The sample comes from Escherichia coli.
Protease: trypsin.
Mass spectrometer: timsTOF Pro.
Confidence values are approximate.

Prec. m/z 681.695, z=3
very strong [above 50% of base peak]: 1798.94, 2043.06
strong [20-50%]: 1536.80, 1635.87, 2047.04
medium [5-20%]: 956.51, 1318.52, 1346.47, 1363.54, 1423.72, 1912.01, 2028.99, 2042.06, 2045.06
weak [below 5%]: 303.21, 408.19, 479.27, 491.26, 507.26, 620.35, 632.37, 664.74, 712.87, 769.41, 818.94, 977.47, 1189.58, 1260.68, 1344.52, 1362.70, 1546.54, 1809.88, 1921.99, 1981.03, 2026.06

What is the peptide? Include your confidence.
MLYVIYAQDKADSLEKR, very strong, 99%

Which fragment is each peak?
1798.94 y15 | 2043.06 prec | 1536.80 y13 | 1635.87 y14 | 1423.72 y12 | 1912.01 y16 | 956.51 y16^2 | 1260.68 y11 | 632.37 y5 | 620.35 b5 | 408.19 b3 | 303.21 y2 | 507.26 b4

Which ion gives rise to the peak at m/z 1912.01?
The annotation at m/z 1912.01 is y16, which stands for the last 16 residues (LYVIYAQDKADSLEKR), charge 1+.

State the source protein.
Protein YciI (yciI, P0AB55), residues 1 to 17.

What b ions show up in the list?
b3, b4 and b5.

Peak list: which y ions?
y2, y5, y11, y12, y13, y14, y15 and y16.